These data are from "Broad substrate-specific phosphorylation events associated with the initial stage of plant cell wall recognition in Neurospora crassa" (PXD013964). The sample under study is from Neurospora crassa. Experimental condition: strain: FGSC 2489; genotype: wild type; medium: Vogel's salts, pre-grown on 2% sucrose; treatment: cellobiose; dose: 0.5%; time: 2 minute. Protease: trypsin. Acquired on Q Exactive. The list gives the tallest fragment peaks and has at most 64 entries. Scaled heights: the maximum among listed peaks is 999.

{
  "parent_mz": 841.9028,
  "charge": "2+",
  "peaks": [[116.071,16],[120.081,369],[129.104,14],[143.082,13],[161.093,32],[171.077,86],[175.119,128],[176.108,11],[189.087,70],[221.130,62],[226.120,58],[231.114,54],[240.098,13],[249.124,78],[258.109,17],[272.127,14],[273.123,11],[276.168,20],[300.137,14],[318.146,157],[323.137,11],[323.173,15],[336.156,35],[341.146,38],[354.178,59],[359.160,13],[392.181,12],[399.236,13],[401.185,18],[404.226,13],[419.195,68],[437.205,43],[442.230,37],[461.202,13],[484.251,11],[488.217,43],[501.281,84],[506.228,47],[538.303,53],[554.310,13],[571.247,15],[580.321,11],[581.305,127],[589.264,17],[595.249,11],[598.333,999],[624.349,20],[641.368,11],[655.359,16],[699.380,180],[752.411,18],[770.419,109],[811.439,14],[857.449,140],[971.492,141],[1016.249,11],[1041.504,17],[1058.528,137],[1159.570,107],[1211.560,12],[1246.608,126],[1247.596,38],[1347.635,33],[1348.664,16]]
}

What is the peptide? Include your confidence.
STFTSTSNSATPPQTR
Estimated confidence: high
Other contenders: none

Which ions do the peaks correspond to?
{"120.08": "immonium F", "161.09": "a2", "171.08": "b2-H2O", "175.12": "y1", "189.09": "b2", "221.13": "internal-TF-CO", "226.12": "internal-PQ", "231.11": "internal-TF-H2O", "249.12": "internal-TF", "276.17": "y2", "318.15": "b3-H2O", "323.17": "internal-PPQ", "336.16": "b3", "404.23": "y3", "419.20": "b4-H2O", "437.21": "b4", "484.25": "y4-NH3", "501.28": "y4", "506.23": "b5-H2O", "580.32": "y5-H2O", "581.31": "y5-NH3", "598.33": "y5", "699.38": "y6", "752.41": "y7-H2O", "770.42": "y7", "857.45": "y8", "971.49": "y9", "1041.50": "y10-NH3", "1058.53": "y10", "1159.57": "y11", "1246.61": "y12", "1347.64": "y13"}

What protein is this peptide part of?
Uncharacterized protein (NCU06420, Q7RYZ5), residues 18 to 33.

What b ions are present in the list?
b2, b3 and b4.